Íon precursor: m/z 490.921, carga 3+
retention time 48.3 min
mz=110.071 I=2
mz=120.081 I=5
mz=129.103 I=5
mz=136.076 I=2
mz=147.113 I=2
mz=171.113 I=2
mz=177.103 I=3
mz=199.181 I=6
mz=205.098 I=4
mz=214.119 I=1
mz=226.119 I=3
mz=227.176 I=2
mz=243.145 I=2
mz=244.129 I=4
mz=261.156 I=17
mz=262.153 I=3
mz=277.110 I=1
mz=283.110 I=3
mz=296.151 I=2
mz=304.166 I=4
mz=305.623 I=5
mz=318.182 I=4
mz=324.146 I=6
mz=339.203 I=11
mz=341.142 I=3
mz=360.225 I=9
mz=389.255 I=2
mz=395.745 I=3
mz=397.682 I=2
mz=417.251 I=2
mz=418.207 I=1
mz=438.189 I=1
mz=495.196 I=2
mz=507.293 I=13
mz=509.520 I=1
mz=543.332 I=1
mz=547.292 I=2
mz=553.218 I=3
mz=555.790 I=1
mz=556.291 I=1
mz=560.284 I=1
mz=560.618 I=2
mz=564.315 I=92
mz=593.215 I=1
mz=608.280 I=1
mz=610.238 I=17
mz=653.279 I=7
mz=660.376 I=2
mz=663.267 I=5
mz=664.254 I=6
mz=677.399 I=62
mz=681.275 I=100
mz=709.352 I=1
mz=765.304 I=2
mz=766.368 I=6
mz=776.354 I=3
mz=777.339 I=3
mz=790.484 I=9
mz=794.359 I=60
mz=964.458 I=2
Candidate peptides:
- HWNDGAILGFVNK	0.99
Mods: none
Monoisotopic mass: 1469.7415 Da
Intensity explained: 95%
Bonds covered: 11 of 12
Measured neutral mass: 1469.741 Da
Residues whose order the peaks leave open: H1-W2
Fragment annotation: 110.07 immonium H | 120.08 immonium F | 129.10 y1-H2O | 147.11 y1 | 171.11 LG internal | 177.10 GF-CO internal | 199.18 IL-CO internal | 205.10 GF internal | 214.12 VN internal | 227.18 IL internal | 243.15 y2-H2O | 244.13 y2-NH3 | 261.16 y2 | 277.11 b4(2+) | 296.15 a2 | 304.17 GFV internal | 305.62 b5(2+) | 318.18 LGF internal | 324.15 b2 | 339.20 y6(2+) | 341.14 b6(2+) | 360.23 y3 | 395.75 y7(2+) | 397.68 b7(2+) | 417.25 LGFV internal | 418.21 GFVN internal | 438.19 b3 | 507.29 y4 | 547.29 y5-NH3 | 553.22 b4 | 564.32 y5 | 593.22 b5-NH3 | 610.24 b5 | 653.28 a6 | 660.38 y6-NH3 | 663.27 b6-H2O | 664.25 b6-NH3 | 677.40 y6 | 681.28 b6 | 766.37 a7 | 776.35 b7-H2O | 777.34 b7-NH3 | 790.48 y7 | 794.36 b7 | 964.46 b9

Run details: The sample originates from Homo sapiens. Acquired with HCD fragmentation.